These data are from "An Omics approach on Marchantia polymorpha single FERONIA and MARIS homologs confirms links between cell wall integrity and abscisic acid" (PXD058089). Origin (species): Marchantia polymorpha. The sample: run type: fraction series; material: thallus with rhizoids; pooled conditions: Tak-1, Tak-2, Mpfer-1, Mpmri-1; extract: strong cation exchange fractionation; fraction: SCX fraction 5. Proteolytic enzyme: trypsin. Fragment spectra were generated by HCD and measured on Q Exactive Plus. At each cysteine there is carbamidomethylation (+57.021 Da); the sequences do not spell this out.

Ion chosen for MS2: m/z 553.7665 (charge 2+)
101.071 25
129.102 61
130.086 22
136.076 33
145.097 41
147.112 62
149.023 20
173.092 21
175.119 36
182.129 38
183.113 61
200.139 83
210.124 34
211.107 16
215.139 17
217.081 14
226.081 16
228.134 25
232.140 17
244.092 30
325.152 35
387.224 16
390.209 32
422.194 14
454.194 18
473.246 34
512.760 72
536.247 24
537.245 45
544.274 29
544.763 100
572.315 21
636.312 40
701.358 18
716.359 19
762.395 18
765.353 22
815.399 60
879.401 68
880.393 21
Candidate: QVNEVM[Oxidation]QSR
P(correct): 99%
Calculated monoisotopic mass: 1105.5186 Da | Neutral mass: 1105.518 Da
Ion assignments: 175.12 -> y1; 390.21 -> y3; 537.25 -> y4; 636.31 -> y5; 765.35 -> y6; 879.40 -> y7; 228.13 -> b2; 473.25 -> y4-CH4SO; 572.32 -> y5-CH4SO; 701.36 -> y6-CH4SO; 815.40 -> y7-CH4SO; 210.12 -> b2-H2O; 211.11 -> b2-NH3; 325.15 -> b3-NH3; 454.19 -> b4-NH3; 101.07 -> a1; 200.14 -> a2; 544.76 -> prec-H2O^2+; 226.08 -> internal-NE-H2O; 244.09 -> internal-NE